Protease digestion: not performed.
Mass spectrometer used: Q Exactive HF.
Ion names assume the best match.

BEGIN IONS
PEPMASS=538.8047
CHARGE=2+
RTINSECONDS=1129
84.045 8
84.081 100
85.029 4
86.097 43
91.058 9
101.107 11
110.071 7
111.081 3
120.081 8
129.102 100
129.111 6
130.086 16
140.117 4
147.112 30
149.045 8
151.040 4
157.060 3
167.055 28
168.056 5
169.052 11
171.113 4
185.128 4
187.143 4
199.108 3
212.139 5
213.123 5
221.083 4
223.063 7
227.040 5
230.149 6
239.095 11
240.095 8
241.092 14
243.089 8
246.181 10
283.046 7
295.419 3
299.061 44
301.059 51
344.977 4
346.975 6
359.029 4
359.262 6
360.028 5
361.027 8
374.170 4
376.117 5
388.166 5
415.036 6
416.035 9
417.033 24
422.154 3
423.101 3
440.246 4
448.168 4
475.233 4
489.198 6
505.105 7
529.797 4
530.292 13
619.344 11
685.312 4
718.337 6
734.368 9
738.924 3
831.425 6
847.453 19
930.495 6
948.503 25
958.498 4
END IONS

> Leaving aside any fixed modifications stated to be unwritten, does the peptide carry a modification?
No, none to report.

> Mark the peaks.
147.112: y1 +K; 246.181: y2 +V; 359.262: y3 +L; 619.344: y5 +ME; 734.368: y6 +D; 847.453: y7 +I; 948.503: y8 +T; 230.149: b2 +KT; 718.337: b6; 831.425: b7 +L; 930.495: b8 +V; 129.102: y1-H2O; 130.086: y1-NH3; 212.139: b2-H2O; 213.123: b2-NH3; 440.246: b4-H2O; 101.107: a1; 529.797: parent-H2O++; 530.292: parent-NH3++; 374.170: internal MEL; 376.117: internal DME; 489.198: internal IDME; 84.045: imm. E-H2O; 84.081: imm. K-NH3; 86.097: imm. L/I

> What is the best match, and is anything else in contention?
1. KTIDMELVK [0.99]

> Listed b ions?
b2, b6, b7 and b8.

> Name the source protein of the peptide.
Transforming growth factor beta-1 proprotein (TGFB1, P01137), residues 34 to 42.

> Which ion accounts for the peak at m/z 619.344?
m/z 619.344 is assigned as y5, that is, the last 5 residues (MELVK), charge 1+.